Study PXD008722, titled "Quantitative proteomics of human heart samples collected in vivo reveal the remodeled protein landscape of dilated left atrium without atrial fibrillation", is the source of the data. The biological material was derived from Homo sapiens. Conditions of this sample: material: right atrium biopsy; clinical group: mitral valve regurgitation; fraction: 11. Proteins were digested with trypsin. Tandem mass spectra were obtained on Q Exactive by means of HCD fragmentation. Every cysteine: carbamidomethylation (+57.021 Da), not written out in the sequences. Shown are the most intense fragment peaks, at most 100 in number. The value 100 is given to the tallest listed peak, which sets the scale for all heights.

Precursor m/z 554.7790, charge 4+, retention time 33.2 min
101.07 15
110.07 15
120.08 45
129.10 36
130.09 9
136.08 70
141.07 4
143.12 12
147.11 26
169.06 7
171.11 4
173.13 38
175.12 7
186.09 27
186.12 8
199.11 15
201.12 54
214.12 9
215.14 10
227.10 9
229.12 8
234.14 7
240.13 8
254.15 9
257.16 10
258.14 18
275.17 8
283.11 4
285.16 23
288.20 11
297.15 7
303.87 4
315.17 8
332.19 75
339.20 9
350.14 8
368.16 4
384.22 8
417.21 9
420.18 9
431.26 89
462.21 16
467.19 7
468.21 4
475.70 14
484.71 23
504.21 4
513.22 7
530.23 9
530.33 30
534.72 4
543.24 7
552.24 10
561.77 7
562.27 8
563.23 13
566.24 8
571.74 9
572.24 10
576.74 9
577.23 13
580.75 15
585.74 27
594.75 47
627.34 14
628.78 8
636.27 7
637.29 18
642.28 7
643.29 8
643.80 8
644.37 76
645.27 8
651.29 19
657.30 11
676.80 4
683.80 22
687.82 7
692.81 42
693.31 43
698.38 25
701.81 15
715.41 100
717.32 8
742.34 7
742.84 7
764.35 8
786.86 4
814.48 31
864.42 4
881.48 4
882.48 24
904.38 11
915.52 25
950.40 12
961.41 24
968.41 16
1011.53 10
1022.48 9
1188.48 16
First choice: ETHKDDGGQYGITVANVVGQK
Reliability: 0.99
Not ruled out: nothing close
Chemical formula: C94H150N28O34 | Monoisotopic mass: 2215.0869 Da | Share of listed intensity explained: 70% | Bonds covered: 13 of 20 | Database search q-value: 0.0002 | Species: Homo sapiens | Order taken from the database: E1-H3, K4-Q9
Fragment assignments:
101.07 imm(Q)
110.07 imm(H)
129.10 y1-H2O
130.09 y1-NH3
136.08 imm(Y)
143.12 GI-CO internal
147.11 y1
171.11 GI internal
173.13 TV-CO internal
186.09 GQ internal
186.12 NV-CO internal
201.12 TV internal
214.12 NV internal
215.14 IT internal
257.16 y2-H2O
258.14 y2-NH3
275.17 y2
285.16 VAN internal
315.17 y3-NH3
332.19 y3
350.14 b3-H2O
368.16 b3
384.22 VANV internal
431.26 y4
468.21 b13 3+
475.70 b9-H2O 2+
484.71 b9 2+
530.33 y5
566.24 b10 2+
585.74 b11-H2O 2+
594.75 b11 2+
627.34 y6-NH3
642.28 b12-H2O 2+
644.37 y6
651.29 b12 2+
692.81 b13-H2O 2+
693.31 b13-H2O 2+ 13C
698.38 y7-NH3
701.81 b13 2+
715.41 y7
742.34 b14-H2O 2+
742.84 b14-NH3 2+
786.86 b15 2+
814.48 y8
915.52 y9
950.40 b9-H2O
968.41 b9
1188.48 b11